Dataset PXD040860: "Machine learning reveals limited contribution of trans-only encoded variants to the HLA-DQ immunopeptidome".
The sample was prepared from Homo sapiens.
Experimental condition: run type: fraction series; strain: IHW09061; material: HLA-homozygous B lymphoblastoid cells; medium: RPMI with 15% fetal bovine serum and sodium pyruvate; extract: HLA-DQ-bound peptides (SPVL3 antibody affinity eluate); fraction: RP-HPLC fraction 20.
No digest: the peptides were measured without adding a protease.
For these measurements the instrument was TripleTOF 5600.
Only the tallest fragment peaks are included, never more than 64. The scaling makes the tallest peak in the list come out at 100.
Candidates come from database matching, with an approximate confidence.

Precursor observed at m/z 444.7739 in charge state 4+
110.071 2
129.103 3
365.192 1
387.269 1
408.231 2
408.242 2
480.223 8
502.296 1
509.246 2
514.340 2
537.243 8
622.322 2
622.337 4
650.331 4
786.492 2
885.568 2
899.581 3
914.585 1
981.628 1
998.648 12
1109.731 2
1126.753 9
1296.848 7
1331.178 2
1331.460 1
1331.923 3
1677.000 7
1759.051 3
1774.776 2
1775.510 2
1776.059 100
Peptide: (pyro)-QPRDGLKLVRKDRLV (0.99)
Formula: C78H138N26O21
Calculated monoisotopic mass: 1775.0530 Da
Precursor error: +7.6 ppm
Matched intensity: 82%
Cleavages seen: 9 of 14
Source protein: Cation-independent mannose-6-phosphate receptor (IGF2R, P11717)
Protein positions: 247-261
Neutral mass: 1775.066 Da
Order not shown by the fragments: Q1-R3, R10-K11, R13-V15
Annotated peaks:
110.071 2 unknown
129.103 3 unknown
365.192 1 b3
387.269 1 y3
408.231 2 unknown
408.242 2 unknown
480.223 8 b4
502.296 1 y4
509.246 2 a5
514.340 2 unknown
537.243 8 b5
622.322 2 unknown
622.337 4 a6
650.331 4 b6
786.492 2 y6
885.568 2 y7
899.581 3 unknown
914.585 1 unknown
981.628 1 y8-NH3
998.648 12 y8
1109.731 2 y9-NH3
1126.753 9 y9
1296.848 7 y11
1331.178 2 unknown
1331.460 1 unknown
1331.923 3 unknown
1677.000 7 unknown
1759.051 3 unknown
1774.776 2 unknown
1775.510 2 unknown
1776.059 100 parent